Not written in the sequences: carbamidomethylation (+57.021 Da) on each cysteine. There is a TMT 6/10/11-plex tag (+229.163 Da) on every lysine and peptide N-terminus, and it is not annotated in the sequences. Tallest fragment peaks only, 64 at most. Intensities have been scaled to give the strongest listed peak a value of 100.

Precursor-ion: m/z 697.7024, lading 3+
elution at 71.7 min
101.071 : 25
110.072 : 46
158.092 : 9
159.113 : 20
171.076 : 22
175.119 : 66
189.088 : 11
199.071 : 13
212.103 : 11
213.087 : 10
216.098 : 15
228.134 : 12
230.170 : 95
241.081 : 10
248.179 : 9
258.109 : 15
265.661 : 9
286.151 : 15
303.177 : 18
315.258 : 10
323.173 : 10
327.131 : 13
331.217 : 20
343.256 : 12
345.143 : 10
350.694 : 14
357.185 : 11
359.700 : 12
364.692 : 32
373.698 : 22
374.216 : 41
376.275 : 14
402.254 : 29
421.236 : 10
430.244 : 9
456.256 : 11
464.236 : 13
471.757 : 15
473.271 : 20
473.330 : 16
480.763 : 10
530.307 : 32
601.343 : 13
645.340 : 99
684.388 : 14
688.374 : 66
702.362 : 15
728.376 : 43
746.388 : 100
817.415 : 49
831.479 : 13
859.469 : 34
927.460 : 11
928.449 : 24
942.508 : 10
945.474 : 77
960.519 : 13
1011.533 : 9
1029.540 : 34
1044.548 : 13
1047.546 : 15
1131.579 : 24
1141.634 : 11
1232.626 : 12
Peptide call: TAQDTLTSVQESQVAQR (confident)
PTMs: only the fixed ones
Chemical formula: C83[13C]4H148N25[15N]O33
Monoisotopic mass: 2090.0807 Da
Explained intensity: 73%
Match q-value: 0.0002
From protein: Apolipoprotein C-III (APOC3, P12279)
Observed mass: 2090.085 Da
Residues whose order the peaks leave open: Q3-D4, Q13-V14
Peak identities: 101.071 (Imm-Q), 158.092 (y1-17), 171.076 (int. TS-18), 175.119 (y1), 189.088 (int. TS), 216.098 (int. SQ), 228.134 (int. VQ), 230.170 (whole tag), 258.109 (int. QE), 286.151 (y2-17), 303.177 (y2), 327.131 (int. QDT-18), 331.217 (b1), 345.143 (int. QDT), 357.185 (y3-17), 374.216 (y3), 402.254 (b2), 456.256 (y4-17), 464.236 (y8-18(2+)), 601.343 (y5), 645.340 (b4), 688.374 (y6), 728.376 (b5-18), 746.388 (b5), 817.415 (y7), 831.479 (a6), 859.469 (b6), 927.460 (y8-18), 928.449 (y8-17), 942.508 (b7-18), 945.474 (y8), 960.519 (b7), 1029.540 (b8-18), 1044.548 (y9), 1047.546 (b8), 1131.579 (y10), 1232.626 (y11)

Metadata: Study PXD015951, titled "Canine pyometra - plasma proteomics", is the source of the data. Organism of origin: Canis lupus familiaris. For digestion, trypsin was used. Recorded on Q Exactive Plus.